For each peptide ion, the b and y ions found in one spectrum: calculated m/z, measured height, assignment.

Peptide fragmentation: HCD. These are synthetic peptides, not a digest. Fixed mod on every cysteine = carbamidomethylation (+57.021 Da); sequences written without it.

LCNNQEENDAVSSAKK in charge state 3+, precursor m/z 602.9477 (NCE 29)
147.113 | 14 (y1)
274.122 | 49 (b2)
275.208 | 4 (y2)
310.192 | 4 (y6^2+)
345.711 | 6 (y7^2+)
346.245 | 3 (y3)
388.165 | 10 (b3)
433.277 | 15 (y4)
460.246 | 9 (y9^2+)
502.208 | 13 (b4)
520.309 | 100 (y5)
524.767 | 3 (y10^2+)
589.288 | 6 (y11^2+)
619.377 | 64 (y6)
630.266 | 22 (b5)
653.318 | 12 (y12^2+)
690.414 | 43 (y7)
710.339 | 26 (y13^2+)
767.361 | 79 (y14^2+)
805.441 | 35 (y8)
847.376 | 57 (y15^2+)
888.352 | 5 (b7)
919.484 | 37 (y9)
1048.527 | 22 (y10)
1117.422 | 10 (b9)
1177.570 | 13 (y11)

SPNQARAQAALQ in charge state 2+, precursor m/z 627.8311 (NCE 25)
147.076 | 12 (y1)
185.092 | 2 (b2)
260.160 | 11 (y2)
299.135 | 1 (b3)
331.198 | 2 (y3)
402.235 | 2 (y4)
462.736 | 25 (b9^2+)
498.254 | 100 (b10^2+)
554.797 | 75 (b11^2+)
584.315 | 4 (y11^2+)
654.332 | 5 (b6)
725.369 | 5 (b7)
757.432 | 3 (y7)
828.469 | 5 (y8)
853.427 | 13 (b8)
924.465 | 14 (b9)
956.527 | 3 (y9)
995.502 | 49 (b10)
1070.570 | 4 (y10)
1108.586 | 30 (b11)

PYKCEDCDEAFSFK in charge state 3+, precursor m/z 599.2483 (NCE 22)
147.113 | 6 (y1)
261.123 | 6 (b2)
381.213 | 8 (y3)
397.163 | 45 (b6^2+)
477.178 | 10 (b7^2+)
502.213 | 9 (y8^2+)
528.282 | 9 (y4)
534.692 | 49 (b8^2+)
634.732 | 10 (b10^2+)
704.263 | 7 (y11^2+)
728.361 | 34 (y6)
768.311 | 60 (y12^2+)
793.319 | 7 (b6)
825.316 | 5 (b13^2+)
843.388 | 30 (y7)
849.842 | 100 (y13^2+)
1003.419 | 20 (y8)

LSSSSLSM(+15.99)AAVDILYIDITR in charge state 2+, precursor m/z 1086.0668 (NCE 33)
175.119 | 23 (y1)
201.123 | 10 (b2)
276.167 | 7 (y2)
288.155 | 7 (b3)
389.251 | 33 (y3)
462.219 | 10 (b5)
504.278 | 40 (y4)
617.362 | 25 (y5)
780.425 | 63 (y6)
893.509 | 52 (y7)
1006.593 | 44 (y8)
1121.620 | 100 (y9)
1220.688 | 64 (y10)
1291.726 | 64 (y11)
1362.763 | 65 (y12)
1509.798 | 13 (y13)
1596.830 | 30 (y14)

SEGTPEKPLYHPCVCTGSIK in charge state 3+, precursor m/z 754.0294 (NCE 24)
147.113 | 13 (y1)
217.082 | 15 (b2)
274.103 | 9 (b3)
375.151 | 25 (b4)
511.244 | 50 (y9^2+)
579.773 | 7 (y10^2+)
620.304 | 21 (b11^2+)
766.373 | 16 (y13^2+)
830.421 | 7 (y14^2+)
924.428 | 6 (y8)
943.469 | 100 (y16^2+)
1000.946 | 4 (b18^2+)
1021.481 | 27 (y9)
1022.503 | 31 (y18^2+)
1057.488 | 4 (b19^2+)
1102.542 | 11 (b10)
1239.600 | 18 (b11)

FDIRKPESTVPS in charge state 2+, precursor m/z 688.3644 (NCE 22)
203.103 | 59 (y2)
263.103 | 2 (b2)
302.171 | 2 (y3)
376.187 | 1 (b3)
487.259 | 1 (b8^2+)
490.251 | 1 (y5)
532.288 | 2 (b4)
537.783 | 2 (b9^2+)
557.317 | 50 (y10^2+)
587.317 | 100 (b10^2+)
635.843 | 9 (b11^2+)
660.383 | 2 (b5)
716.346 | 1 (y7)
844.441 | 1 (y8)
886.478 | 2 (b7)
973.510 | 1 (b8)
1074.558 | 2 (b9)
1173.626 | 42 (b10)

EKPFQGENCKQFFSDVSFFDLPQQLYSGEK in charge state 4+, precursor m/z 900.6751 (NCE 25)
147.113 | 8 (y1)
333.177 | 7 (y3)
420.209 | 15 (y4)
525.267 | 72 (y9^2+)
581.809 | 8 (y10^2+)
583.272 | 16 (y5)
630.325 | 7 (b5)
687.346 | 3 (b6)
696.356 | 12 (y6)
747.346 | 4 (b12^2+)
786.391 | 4 (y13^2+)
824.415 | 14 (y7)
864.396 | 5 (b14^2+)
879.441 | 3 (y15^2+)
921.909 | 11 (b15^2+)
930.432 | 4 (b8)
952.473 | 9 (y8)
971.444 | 12 (b16^2+)
1014.960 | 14 (b17^2+)
1033.478 | 4 (y26^3+)
1049.526 | 100 (y9)
1088.494 | 14 (b18^2+)
1162.610 | 11 (y10)
1218.557 | 3 (b10)
1219.542 | 33 (b20^2+)
1276.083 | 11 (b21^2+)
1277.637 | 18 (y11)
1424.706 | 4 (y12)

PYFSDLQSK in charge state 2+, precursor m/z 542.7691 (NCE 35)
147.113 | 100 (y1)
234.145 | 28 (y2)
261.123 | 69 (b2)
362.203 | 15 (y3)
475.287 | 25 (y4)
494.243 | 10 (y8^2+)
590.314 | 22 (y5)
677.346 | 49 (y6)
824.415 | 83 (y7)
987.478 | 50 (y8)

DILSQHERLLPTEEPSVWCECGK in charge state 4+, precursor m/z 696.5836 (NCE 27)
147.113 | 1 (y1)
204.134 | 4 (y2)
229.118 | 5 (b2)
327.123 | 2 (y5^2+)
342.202 | 2 (b3)
364.165 | 10 (y3)
420.162 | 18 (y6^2+)
469.697 | 5 (y7^2+)
490.251 | 1 (b8^2+)
493.208 | 12 (y4)
546.793 | 7 (b9^2+)
561.739 | 44 (y9^2+)
603.336 | 17 (b10^2+)
651.862 | 1 (b11^2+)
653.238 | 44 (y5)
694.352 | 4 (b6)
702.386 | 10 (b12^2+)
766.907 | 33 (b13^2+)
831.428 | 100 (b14^2+)
839.317 | 79 (y6)
923.471 | 27 (b16^2+)
938.386 | 16 (y7)
973.005 | 12 (b17^2+)
1025.418 | 11 (y8)
1092.580 | 2 (b9)
1122.471 | 11 (y9)
1205.664 | 31 (b10)

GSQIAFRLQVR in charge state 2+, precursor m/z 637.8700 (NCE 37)
145.061 | 12 (b2)
175.119 | 100 (y1)
273.119 | 51 (b3)
274.187 | 10 (y2)
386.203 | 15 (b4)
402.246 | 12 (y3)
409.753 | 4 (y6^2+)
445.272 | 7 (y7^2+)
457.241 | 10 (b5)
501.814 | 9 (y8^2+)
515.330 | 30 (y4)
565.843 | 7 (y9^2+)
604.309 | 2 (b6)
609.359 | 6 (y10^2+)
671.431 | 4 (y5)
760.410 | 14 (b7)
818.500 | 4 (y6)
873.494 | 62 (b8)
889.537 | 11 (y7)
1001.553 | 21 (b9)
1100.621 | 18 (b10)

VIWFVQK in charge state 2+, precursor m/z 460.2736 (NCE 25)
147.113 | 2 (y1)
213.160 | 21 (b2)
275.171 | 5 (y2)
354.197 | 5 (y5^2+)
374.240 | 7 (y3)
399.239 | 2 (b3)
410.739 | 4 (y6^2+)
521.308 | 12 (y4)
546.307 | 1 (b4)
645.376 | 1 (b5)
707.388 | 100 (y5)
773.434 | 1 (b6)
820.472 | 9 (y6)

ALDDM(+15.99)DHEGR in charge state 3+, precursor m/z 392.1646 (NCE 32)
175.119 | 39 (y1)
185.128 | 29 (b2)
232.140 | 87 (y2)
249.625 | 60 (y4^2+)
307.138 | 28 (y5^2+)
361.183 | 63 (y3)
380.656 | 53 (y6^2+)
438.169 | 47 (y7^2+)
495.683 | 55 (y8^2+)
498.242 | 100 (y4)
552.225 | 14 (y9^2+)
613.269 | 56 (y5)

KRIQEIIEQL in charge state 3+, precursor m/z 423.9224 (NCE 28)
132.102 | 49 (y1)
260.160 | 3 (y2)
263.677 | 2 (b4^2+)
328.198 | 26 (b5^2+)
384.740 | 100 (b6^2+)
398.287 | 4 (b3)
441.282 | 25 (b7^2+)
505.803 | 9 (b8^2+)
526.346 | 11 (b4)
615.371 | 1 (y5)
655.389 | 69 (b5)
768.473 | 97 (b6)
881.557 | 18 (b7)
1010.599 | 14 (b8)

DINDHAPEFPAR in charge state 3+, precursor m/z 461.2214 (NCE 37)
172.108 | 8 (y3^2+)
175.119 | 29 (y1)
229.118 | 5 (b2)
246.156 | 8 (y2)
343.209 | 54 (y3)
358.690 | 4 (y6^2+)
458.188 | 1 (b4)
462.738 | 4 (y8^2+)
490.277 | 42 (y4)
520.251 | 1 (y9^2+)
568.754 | 1 (b10^2+)
577.273 | 1 (y10^2+)
595.247 | 9 (b5)
619.320 | 10 (y5)
666.284 | 11 (b6)
716.373 | 100 (y6)
787.410 | 35 (y7)
892.380 | 3 (b8)
924.469 | 4 (y8)